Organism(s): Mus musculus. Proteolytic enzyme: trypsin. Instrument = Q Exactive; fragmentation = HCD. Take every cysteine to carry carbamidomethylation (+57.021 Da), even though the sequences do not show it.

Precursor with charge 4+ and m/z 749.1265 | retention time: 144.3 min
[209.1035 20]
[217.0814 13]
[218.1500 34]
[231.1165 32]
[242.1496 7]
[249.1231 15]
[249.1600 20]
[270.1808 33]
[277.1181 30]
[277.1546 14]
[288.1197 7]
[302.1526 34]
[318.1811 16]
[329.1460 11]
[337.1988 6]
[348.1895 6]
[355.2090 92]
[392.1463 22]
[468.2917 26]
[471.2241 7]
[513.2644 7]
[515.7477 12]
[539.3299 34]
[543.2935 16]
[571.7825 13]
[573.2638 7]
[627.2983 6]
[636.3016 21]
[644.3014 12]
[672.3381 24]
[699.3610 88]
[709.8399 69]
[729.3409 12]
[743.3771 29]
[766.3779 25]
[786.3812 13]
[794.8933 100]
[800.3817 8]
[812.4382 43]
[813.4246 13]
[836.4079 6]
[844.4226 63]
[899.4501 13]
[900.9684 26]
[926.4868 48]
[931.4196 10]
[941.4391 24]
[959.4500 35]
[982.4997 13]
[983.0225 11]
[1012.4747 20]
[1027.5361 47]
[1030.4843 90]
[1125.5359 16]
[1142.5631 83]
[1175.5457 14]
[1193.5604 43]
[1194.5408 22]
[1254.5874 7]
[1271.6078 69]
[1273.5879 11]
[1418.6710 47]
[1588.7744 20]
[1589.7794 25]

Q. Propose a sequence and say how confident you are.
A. VMALQEASEAYLVGLFEDTNLCAIHAK (prob. 0.99)

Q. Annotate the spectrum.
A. 209.1035 -> int HA; 217.0814 -> int SE; 218.1500 -> y2; 231.1165 -> b2; 242.1496 -> int LQ; 249.1231 -> int FE-CO; 249.1600 -> int YL-CO; 270.1808 -> int LVG; 277.1181 -> int FE; 277.1546 -> int YL; 288.1197 -> int EAS; 302.1526 -> b3; 318.1811 -> int GLF; 329.1460 -> int QEA; 337.1988 -> y3-H2O; 348.1895 -> int AYL; 355.2090 -> y3; 392.1463 -> int FED; 468.2917 -> y4; 539.3299 -> y5; 543.2935 -> b5; 571.7825 -> y10++; 627.2983 -> y11-H2O++; 636.3016 -> y11++; 672.3381 -> b6; 699.3610 -> y6; 709.8399 -> y12++; 743.3771 -> b7; 766.3779 -> y13++; 786.3812 -> y14-NH3++; 794.8933 -> y14++; 812.4382 -> y7; 844.4226 -> y15++; 900.9684 -> y16++; 926.4868 -> y8; 941.4391 -> b9-H2O; 959.4500 -> b9; 982.4997 -> y17++; 1012.4747 -> b10-H2O; 1027.5361 -> y9; 1030.4843 -> b10; 1125.5359 -> y10-NH3; 1142.5631 -> y10; 1175.5457 -> b11-H2O; 1193.5604 -> b11; 1254.5874 -> y11-NH3; 1271.6078 -> y11; 1418.6710 -> y12; 1588.7744 -> y14; 1589.7794 -> y14 M+1

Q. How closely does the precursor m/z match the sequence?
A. The calculated value is m/z 749.1241, and the resulting error is +3.2 ppm.

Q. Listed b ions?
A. b2, b3, b5, b6, b7, b9, b10 and b11.